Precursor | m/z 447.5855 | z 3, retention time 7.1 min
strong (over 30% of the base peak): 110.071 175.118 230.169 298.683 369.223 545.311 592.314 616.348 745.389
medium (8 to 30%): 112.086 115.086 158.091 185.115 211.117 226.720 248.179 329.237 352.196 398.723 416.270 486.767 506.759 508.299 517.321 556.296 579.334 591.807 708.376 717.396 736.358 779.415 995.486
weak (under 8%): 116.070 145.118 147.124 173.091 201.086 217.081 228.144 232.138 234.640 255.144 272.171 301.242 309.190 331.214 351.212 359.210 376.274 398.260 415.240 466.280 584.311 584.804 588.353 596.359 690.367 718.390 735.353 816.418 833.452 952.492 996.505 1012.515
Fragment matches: {"y1+": 175.12, "y2+": 272.17, "y3+": 369.22, "y3++": 185.12, "y5+": 596.36, "y5++": 298.68, "y7++": 398.72, "y9+": 1012.52, "y9++": 506.76, "b1+": 329.24, "b2+": 416.27, "b3+": 545.31, "b4+": 616.35, "b5+": 745.39, "b6+": 816.42, "b7++": 486.77, "y1-NH3+": 158.09, "y2-NH3+": 255.14, "y3-H2O+": 351.21, "y3-NH3+": 352.20, "y4-NH3+": 508.30, "y5-NH3+": 579.33, "y6-NH3+": 708.38, "y7-NH3+": 779.42, "y9-NH3+": 995.49, "b2-H2O+": 398.26, "a1+": 301.24, "a3+": 517.32, "a4+": 588.35, "a5+": 717.40, "EA-CO internal": 173.09, "EA internal": 201.09, "SE internal": 217.08, "AR internal": 228.14, "Imm-R-NH3": 112.09, "tag ion": 230.17, "a5+ isotope": 718.39, "y9-NH3+ isotope": 996.51}
Likeliest peptide: [TMT6plex]-VSEAEARPPR
Conf.: high
Modified residues: a TMT 6/10/11-plex tag on the N-terminus
Precursor error: -4.8 ppm
Bond coverage: 9 of 9
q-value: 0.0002
Observed mass: 1339.735 Da
Order taken from the database: none

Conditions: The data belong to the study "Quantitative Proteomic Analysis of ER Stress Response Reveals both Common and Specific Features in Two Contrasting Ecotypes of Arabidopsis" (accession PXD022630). Species sampled: Arabidopsis thaliana. Conditions of this sample: material: whole seedlings. Digestion: trypsin. How were the spectra acquired? On Q Exactive, using HCD.